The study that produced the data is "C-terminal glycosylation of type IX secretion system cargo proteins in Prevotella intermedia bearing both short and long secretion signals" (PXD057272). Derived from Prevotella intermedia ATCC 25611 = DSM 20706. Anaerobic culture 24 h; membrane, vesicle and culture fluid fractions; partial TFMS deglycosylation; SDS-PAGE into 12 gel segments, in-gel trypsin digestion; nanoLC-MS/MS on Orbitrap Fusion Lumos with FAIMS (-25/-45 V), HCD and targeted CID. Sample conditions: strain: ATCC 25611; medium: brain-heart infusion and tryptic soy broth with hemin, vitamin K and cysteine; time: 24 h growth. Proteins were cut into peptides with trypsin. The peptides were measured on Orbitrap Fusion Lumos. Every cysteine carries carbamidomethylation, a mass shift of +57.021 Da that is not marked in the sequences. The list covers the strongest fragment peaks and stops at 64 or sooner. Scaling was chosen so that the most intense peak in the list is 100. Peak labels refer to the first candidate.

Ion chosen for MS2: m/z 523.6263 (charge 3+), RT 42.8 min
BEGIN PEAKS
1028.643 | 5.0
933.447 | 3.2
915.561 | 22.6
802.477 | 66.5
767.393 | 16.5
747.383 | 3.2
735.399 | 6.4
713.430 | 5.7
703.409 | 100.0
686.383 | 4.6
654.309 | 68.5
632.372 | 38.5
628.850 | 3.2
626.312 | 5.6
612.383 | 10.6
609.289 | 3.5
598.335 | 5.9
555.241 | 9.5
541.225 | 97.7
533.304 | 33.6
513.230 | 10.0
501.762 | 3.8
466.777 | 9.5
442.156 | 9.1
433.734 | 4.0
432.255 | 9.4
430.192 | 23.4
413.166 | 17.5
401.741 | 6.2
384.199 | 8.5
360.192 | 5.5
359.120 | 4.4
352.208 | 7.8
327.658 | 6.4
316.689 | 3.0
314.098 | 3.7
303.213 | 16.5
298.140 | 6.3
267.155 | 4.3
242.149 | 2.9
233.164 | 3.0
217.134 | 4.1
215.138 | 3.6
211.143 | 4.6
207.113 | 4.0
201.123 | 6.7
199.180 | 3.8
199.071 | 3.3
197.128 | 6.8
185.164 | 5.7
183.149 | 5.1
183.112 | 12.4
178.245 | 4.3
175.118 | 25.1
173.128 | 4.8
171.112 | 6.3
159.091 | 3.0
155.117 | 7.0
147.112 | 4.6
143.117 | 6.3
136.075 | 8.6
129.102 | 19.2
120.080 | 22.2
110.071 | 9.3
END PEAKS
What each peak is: 175.118 (y1), 303.213 (y2), 432.255 (y3), 533.304 (y4), 267.155 (y4(2+)), 632.372 (y5), 316.689 (y5(2+)), 703.409 (y6), 352.208 (y6(2+)), 802.477 (y7), 401.741 (y7(2+)), 915.561 (y8), 1028.643 (y9), 183.112 (b2), 298.140 (b3), 413.166 (b4), 541.225 (b5), 654.309 (b6), 767.393 (b7), 686.383 (y6-NH3), 155.117 (a2), 513.230 (a5), 626.312 (a6), 143.117 (int VA-CO), 171.112 (int VA), 173.128 (int VT-CO), 201.123 (int VT), 242.149 (int QL), 359.120 (int DDQ)
Proposed peptide: (+26.02)-VGDDQLLVAVTEKR
Conf.: 90%
Mods: an acetaldehyde adduct on the N-terminus
Precursor mass error: +0.1 ppm
Intensity explained: 72%
Bond coverage: 12 of 13
Observed mass: 1567.857 Da
Order not shown by the fragments: V1-G2